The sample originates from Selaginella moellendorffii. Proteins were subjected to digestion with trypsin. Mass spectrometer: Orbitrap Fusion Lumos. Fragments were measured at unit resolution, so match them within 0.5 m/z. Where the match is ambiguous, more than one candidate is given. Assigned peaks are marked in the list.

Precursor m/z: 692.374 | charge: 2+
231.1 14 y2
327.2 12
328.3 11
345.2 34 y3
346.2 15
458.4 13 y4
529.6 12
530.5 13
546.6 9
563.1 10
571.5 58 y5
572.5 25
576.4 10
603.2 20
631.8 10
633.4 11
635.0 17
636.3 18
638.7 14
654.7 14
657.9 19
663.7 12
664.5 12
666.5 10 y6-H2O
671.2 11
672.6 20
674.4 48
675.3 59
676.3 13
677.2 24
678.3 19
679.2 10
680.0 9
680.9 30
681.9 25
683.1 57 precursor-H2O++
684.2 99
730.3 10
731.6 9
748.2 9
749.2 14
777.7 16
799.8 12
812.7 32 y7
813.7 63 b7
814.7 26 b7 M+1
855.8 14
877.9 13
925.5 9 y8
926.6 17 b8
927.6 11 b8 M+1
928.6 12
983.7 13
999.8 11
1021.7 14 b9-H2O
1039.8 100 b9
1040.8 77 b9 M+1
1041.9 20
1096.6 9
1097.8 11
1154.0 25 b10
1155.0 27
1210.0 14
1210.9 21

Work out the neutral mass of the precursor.
1382.733 Da; that is (m/z − 1.00728) times 2.

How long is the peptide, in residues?
Length: 12 residues.

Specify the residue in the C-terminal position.
D (aspartate).

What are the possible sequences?
SLEEIQLLINPD
Posterior probability: 99%

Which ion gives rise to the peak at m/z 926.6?
That peak, m/z 926.6, is b8: the first 8 residues (SLEEIQLL), charge 1+.

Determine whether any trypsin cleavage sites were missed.
No.

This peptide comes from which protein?
Uncharacterized protein GLT1-2 (GLT1-2, D8QQI7), residues 513 to 524; number of other genes with the same peptide: 1.